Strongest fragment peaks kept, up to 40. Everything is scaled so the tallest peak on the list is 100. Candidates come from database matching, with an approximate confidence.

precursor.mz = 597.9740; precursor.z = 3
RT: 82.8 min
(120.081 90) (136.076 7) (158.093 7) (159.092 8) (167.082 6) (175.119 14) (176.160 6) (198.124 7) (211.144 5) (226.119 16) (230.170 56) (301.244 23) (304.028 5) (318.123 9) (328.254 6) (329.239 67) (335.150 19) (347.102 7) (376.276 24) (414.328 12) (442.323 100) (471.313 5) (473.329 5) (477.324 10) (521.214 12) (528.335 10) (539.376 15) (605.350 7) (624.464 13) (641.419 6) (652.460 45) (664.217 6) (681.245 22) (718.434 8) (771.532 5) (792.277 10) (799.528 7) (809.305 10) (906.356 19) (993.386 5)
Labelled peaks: y1 +R (175.119), y2 +C[+57.0215] (335.150), y4 +GE (521.214), y5 +C[+57.0215] (681.245), y6 +Q (809.305), y7 +P (906.356), y8 +S (993.386), b1 +[+229.1629]-V (329.239), b2 +I (442.323), b3 +P (539.376), b4 +L (652.460), b5 +F (799.528), y1-NH3 (158.093), y2-NH3 (318.123), y5-NH3 (664.217), y6-NH3 (792.277), a1 (301.244), a2 (414.328), a4 (624.464), a5 (771.532), int PQ-CO (198.124), int IP (211.144), int PQ (226.119), int C[+57.0215]GE (347.102), immonium F (120.081), intact tag (230.170)
Proposed sequence: [+229.1629]-VIPLFSPQC[+57.0215]GEC[+57.0215]R (0.99)
Calculated monoisotopic mass: 1790.9011 Da | Explained intensity: 84% | Bond coverage: 11 of 12 | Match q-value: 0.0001 | Protein: Alcohol dehydrogenase 1 (Adh1, P00329) | Protein positions: 90-102 | Organism: Mus musculus | Stretches of unproven order: G10-E11

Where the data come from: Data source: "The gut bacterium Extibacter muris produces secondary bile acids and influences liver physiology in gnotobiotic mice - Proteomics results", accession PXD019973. This one is from Mus musculus. The sample: material: liver. Protease: trypsin. The instrument used was Q Exactive HF.